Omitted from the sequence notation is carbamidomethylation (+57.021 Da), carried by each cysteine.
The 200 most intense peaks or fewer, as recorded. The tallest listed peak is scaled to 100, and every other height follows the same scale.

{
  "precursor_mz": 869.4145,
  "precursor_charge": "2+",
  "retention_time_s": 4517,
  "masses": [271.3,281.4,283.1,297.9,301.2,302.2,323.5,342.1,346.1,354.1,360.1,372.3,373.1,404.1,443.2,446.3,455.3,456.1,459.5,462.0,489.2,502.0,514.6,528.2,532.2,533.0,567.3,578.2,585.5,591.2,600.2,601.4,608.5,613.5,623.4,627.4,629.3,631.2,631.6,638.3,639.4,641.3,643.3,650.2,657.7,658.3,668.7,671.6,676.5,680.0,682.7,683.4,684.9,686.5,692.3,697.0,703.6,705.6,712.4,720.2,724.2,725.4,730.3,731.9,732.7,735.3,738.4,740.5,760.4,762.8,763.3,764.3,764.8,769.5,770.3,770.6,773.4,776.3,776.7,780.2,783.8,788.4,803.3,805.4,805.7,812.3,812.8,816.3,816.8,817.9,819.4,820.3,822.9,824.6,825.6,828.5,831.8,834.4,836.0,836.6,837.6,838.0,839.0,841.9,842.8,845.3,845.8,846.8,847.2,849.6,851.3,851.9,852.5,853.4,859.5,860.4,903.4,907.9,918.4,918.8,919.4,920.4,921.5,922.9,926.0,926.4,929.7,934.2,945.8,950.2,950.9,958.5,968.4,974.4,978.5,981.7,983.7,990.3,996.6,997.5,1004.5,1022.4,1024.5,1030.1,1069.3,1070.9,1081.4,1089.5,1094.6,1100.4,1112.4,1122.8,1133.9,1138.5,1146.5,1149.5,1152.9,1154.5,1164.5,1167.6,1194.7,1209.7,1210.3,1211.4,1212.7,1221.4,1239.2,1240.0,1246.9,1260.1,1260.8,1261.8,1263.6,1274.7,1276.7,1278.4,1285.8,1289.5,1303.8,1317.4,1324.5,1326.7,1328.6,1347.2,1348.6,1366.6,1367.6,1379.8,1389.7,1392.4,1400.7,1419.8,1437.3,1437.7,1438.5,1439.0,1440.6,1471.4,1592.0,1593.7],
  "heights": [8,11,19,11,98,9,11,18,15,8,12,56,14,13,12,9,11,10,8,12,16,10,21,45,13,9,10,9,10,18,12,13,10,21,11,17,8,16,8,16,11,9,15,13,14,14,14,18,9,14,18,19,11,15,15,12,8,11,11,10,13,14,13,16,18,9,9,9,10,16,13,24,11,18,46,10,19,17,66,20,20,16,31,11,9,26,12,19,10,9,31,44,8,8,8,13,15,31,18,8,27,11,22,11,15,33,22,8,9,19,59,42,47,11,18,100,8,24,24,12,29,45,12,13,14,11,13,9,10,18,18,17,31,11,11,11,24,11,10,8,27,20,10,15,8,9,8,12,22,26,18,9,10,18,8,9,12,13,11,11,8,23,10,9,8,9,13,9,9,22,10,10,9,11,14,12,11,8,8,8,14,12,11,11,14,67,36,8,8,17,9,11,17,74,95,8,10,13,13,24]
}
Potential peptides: {"SVYEM(ox)EGGVLEGVAPGK": "99%"}
Modified residues: oxidation on M5
Formula: C75H120N18O27S
Calculated mass: 1736.8291 Da
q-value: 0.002
Source protein: 3-hydroxyisobutyrate dehydrogenase (AB1Y20_001910, A0AB34J7C1)
Protein's organism: Prymnesium parvum
Order not shown by the fragments: S1-V2, Y3-G7, G8-V9, G12-V13, P15-K17
Peak assignments: 301.2 is y3 | 372.3 is y4 | 528.2 is y6 | 770.3 is y8 | 776.7 is y15^2 | 812.3 is b7 | 851.3 is b8-H2O | 860.4 is precursor-H2O^2 | 968.4 is b9 | 1081.4 is b10 | 1366.6 is b13 | 1367.6 is b13 iso1 | 1437.7 is b14

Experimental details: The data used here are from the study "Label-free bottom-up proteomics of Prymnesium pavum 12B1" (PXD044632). Sampled organism(s): Prymnesium parvum. Sample details: strain: 12B1; material: lyophilized cell pellet; extract: tryptic peptides (urea/SDS lysate). The proteins had been digested by trypsin. Spectra from Orbitrap Fusion, fragmentation method CID. Fragment masses are of low resolution, good to about 0.5 m/z.